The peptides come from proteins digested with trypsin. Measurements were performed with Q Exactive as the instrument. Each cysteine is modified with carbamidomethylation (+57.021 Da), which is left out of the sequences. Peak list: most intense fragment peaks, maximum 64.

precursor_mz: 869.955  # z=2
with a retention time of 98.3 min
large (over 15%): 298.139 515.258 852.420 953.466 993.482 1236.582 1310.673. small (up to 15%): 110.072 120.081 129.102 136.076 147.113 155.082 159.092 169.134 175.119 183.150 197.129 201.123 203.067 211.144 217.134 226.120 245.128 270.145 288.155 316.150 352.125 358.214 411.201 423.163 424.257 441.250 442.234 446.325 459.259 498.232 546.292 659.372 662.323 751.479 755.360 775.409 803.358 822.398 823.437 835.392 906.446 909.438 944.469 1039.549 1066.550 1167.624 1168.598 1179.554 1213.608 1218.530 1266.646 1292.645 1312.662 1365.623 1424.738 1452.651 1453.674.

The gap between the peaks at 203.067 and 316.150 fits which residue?
The difference is 113.083, which corresponds to leucine or isoleucine (L/I), residue mass 113.084.

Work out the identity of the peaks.
imm(F) 120.081 | y(1) 175.119 | IP-CO internal 183.150 | SI internal 201.123 | b(2) 203.067 | IP internal 211.144 | PF-CO internal 217.134 | PF internal 245.128 | a(3) 288.155 | b(3)-H2O 298.139 | b(3) 316.150 | IPF internal 358.214 | PFLT internal 459.259 | y(7) 755.360 | y(8)-NH3 835.392 | y(8) 852.420 | y(9) 953.466 | y(10) 1066.550 | y(11) 1213.608 | y(12) 1310.673

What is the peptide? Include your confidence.
DSIIPFLTPFATSSSR 99%
Probably mixed in: SSLSEGWSMIFPGADR, charge 2, m/z 870.41; its peaks: y(5) 515.258 | y(6) 662.323 | y(7) 775.409 | y(8) 906.446 | y(9) 993.482 | y(10) 1179.554 | y(11) 1236.582 | y(12) 1365.623 | y(13) 1452.651